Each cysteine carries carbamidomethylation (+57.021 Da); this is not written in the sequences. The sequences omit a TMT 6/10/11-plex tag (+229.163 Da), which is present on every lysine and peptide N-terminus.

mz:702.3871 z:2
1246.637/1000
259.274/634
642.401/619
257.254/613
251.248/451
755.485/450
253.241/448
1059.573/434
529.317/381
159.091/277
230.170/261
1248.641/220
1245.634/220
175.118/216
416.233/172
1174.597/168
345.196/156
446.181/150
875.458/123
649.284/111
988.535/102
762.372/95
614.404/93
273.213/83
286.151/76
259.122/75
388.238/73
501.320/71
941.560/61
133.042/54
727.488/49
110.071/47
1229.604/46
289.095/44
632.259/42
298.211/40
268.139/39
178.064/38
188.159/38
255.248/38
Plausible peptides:
#1 DALLLWCQR [0.99]
Mods: only the fixed ones | Molecular formula: C60[13C]4H103N16[15N]O16S | Calculated monoisotopic mass: 1402.7594 Da | Precursor error: +0.2 ppm | Share of listed intensity explained: 50% | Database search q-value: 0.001 | Residues the ladder does not order: C7-Q8
Assignments: imm. C(cam) at 133.042 | imm. W at 159.091 | y1 at 175.118 | intact tag at 230.170 | y2-NH3 at 286.151 | CQ internal at 289.095 | ALL internal at 298.211 | b1 at 345.196 | a2 at 388.238 | b2 at 416.233 | y3-NH3 at 446.181 | a3 at 501.320 | b3 at 529.317 | a4 at 614.404 | y4-NH3 at 632.259 | b4 at 642.401 | y4 at 649.284 | a5 at 727.488 | b5 at 755.485 | y5 at 762.372 | y6 at 875.458 | b6 at 941.560 | y7 at 988.535 | y8 at 1059.573

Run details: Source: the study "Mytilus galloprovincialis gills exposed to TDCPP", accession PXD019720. The sample was sourced from Mytilus galloprovincialis. The sample: run type: fraction series; material: gills; mixed conditions: control, solvent control (acetone) and TDCPP 10 µg/L at 7 and 28 days; extract: high pH reversed-phase peptide fraction; fraction: fraction 7. The digestion used trypsin. Data acquired on LTQ Orbitrap Elite.